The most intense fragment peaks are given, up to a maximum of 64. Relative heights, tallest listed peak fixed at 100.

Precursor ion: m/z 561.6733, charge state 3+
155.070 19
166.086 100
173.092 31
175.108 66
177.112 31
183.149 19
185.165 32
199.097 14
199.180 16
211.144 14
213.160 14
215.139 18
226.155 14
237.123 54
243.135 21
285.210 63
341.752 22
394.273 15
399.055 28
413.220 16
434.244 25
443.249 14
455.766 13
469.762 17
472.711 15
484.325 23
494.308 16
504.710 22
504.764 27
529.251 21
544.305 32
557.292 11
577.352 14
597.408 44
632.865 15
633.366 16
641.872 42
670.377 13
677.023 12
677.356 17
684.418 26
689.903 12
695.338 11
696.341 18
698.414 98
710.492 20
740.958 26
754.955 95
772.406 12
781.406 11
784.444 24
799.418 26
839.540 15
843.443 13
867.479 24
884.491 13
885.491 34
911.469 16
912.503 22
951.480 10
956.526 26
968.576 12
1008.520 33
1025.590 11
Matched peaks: 175.11 = y2 | 484.33 = b4 | 577.35 = b10++ | 597.41 = b5 | 632.87 = b11-H2O++ | 633.37 = b11-H2O++ 13C | 641.87 = b11++ | 689.90 = b12-NH3++ | 698.41 = b12++ | 710.49 = b6 | 754.96 = b13++ | 839.54 = b7 | 968.58 = b8 | 1025.59 = b9
Leading candidate: KKNIILEEGKEILVG
Confidence in the match: 0.99
Modified residues: none | Chemical formula: C76H135N19O23 | Error: +0.1 ppm | Bonds covered: 10 of 14 | Taxon: Homo sapiens | Order taken from the database: K1-I4, V14-G15

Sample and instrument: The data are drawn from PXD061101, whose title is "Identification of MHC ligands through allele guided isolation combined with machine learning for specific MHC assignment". Organism(s): Homo sapiens. Sample details: strain: LP-1; material: cell line MHC class I immunopeptides; extract: 35% acetonitrile C18 elution. The samples were not digested with a protease. The fragmentation method was HCD, and the measurements were made on Q Exactive.